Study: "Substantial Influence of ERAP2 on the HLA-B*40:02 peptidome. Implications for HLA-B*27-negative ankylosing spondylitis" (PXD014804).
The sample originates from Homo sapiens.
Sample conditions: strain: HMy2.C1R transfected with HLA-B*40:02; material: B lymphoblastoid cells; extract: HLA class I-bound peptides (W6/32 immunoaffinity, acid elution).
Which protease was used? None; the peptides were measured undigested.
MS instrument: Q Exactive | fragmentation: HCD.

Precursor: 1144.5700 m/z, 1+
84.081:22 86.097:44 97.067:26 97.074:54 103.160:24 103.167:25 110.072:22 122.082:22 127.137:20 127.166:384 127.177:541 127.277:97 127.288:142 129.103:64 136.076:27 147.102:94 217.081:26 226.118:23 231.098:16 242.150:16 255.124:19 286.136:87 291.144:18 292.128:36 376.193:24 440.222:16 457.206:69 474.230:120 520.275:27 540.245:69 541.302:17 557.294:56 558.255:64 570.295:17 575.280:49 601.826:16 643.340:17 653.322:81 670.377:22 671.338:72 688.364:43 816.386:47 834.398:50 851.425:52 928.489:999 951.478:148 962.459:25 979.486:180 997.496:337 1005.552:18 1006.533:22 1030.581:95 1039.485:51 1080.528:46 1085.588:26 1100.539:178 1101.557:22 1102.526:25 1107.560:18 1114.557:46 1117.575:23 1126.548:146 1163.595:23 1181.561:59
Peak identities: 86.10 -> immonium L/I, 136.08 -> immonium Y, 217.08 -> b2, 457.21 -> y3, 474.23 -> b4, 558.26 -> b5-NH3, 570.30 -> y4, 575.28 -> b5, 653.32 -> y5-H2O, 671.34 -> y5, 688.36 -> b6, 834.40 -> b7-NH3, 851.43 -> b7, 928.49 -> y7, 962.46 -> b8-NH3, 979.49 -> b8, 1126.55 -> precursor-H2O
Matches:
#1 SETRTIYQF	0.99
Formula: C51H77N13O17
Theoretical neutral mass: 1143.5560 Da
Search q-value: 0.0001
Species: Homo sapiens
Neutral mass: 1143.563 Da
Order not shown by the fragments: S1-E2, T3-R4